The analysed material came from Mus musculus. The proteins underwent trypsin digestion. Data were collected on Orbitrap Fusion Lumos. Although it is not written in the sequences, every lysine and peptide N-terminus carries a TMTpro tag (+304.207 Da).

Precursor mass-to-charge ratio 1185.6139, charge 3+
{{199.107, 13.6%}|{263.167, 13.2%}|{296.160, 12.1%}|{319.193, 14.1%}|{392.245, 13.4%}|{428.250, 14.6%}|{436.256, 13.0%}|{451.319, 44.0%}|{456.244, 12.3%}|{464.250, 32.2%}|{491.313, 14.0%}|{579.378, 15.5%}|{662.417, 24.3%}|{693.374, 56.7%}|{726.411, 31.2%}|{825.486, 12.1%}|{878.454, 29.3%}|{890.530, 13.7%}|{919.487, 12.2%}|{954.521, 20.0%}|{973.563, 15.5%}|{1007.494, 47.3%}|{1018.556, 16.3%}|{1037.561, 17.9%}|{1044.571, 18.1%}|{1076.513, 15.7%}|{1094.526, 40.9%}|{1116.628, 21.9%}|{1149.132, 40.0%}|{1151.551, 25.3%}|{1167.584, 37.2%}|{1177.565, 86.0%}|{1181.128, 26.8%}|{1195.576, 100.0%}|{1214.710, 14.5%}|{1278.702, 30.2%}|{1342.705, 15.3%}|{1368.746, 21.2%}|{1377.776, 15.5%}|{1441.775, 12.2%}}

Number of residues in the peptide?
It contains 29 residues.

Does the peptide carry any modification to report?
Yes, this peptide has oxidation on M24 and oxidation on M27.

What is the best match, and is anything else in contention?
1. SVSDGQESTPPTPAPTSGIVGALM[+15.9949]EVM[+15.9949]QK (99%)

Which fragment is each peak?
internal TP = 199.107; internal TPP = 296.160; b1 = 392.245; y1 = 451.319; internal PTSGI = 456.244; internal PPTPA = 464.250; b2 = 491.313; y2 = 579.378; y3-CH4SO = 662.417; b4 = 693.374; y3 = 726.411; y4 = 825.486; b6 = 878.454; y5-CH4SO = 890.530; y5 = 954.521; b7 = 1007.494; y6-CH4SO = 1037.561; b8-H2O = 1076.513; b8 = 1094.526; a9 = 1167.584; b9-H2O = 1177.565; b9 = 1195.576; y9-CH4SO = 1278.702; y9 = 1342.705; y10-CH4SO = 1377.776; y10 = 1441.775

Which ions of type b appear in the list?
b1, b2, b4, b6, b7, b8 and b9.

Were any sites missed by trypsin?
There are none.